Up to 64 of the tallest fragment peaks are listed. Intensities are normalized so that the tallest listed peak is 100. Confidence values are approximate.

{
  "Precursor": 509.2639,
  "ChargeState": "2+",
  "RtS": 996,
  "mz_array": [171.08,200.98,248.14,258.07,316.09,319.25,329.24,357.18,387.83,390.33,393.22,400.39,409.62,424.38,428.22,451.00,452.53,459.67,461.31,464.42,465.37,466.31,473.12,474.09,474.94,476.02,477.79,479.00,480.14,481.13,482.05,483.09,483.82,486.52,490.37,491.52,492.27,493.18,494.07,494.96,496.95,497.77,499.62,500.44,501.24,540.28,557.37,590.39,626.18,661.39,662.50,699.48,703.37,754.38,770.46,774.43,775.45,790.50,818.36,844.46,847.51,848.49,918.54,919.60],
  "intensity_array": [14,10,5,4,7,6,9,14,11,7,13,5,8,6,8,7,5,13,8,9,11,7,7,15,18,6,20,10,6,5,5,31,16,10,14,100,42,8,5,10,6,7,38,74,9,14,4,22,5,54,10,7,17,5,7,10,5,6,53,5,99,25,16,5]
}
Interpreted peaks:
171.08	b2
248.14	y2
319.25	y3
329.24	a4
357.18	b4
390.33	y4
424.38	y9^2+
428.22	b5
461.31	y5
500.44	precursor-H2O^2+
557.37	b6
590.39	y6
661.39	y7
662.50	y7 iso1
699.48	b8
770.46	b9
790.50	y8
847.51	y9
848.49	y9 iso1
918.54	y10
919.60	y10 iso1
Best hit: VAGEAEAAATK (0.99)
Mods: none
Monoisotopic mass: 1016.5138 Da
Error: -0.6 ppm
Bond coverage: 9 of 10
Species: Butyrivibrio fibrisolvens
Residues the ladder does not order: T10-K11

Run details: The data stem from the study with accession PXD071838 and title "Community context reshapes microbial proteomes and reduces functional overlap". Seven gut bacterial species were grown in YCFA medium with wheat straw fiber or fructose as single cultures, pairwise cultures and four-member consortia to test how community partners reshape each species' proteome. Cell pellets and culture supernatants were profiled by GeLC-MS/MS or fractionated shotgun proteomics. Protease for the digest: trypsin. Acquired with CID fragmentation. MS2 resolution: low (0.5 m/z tolerance).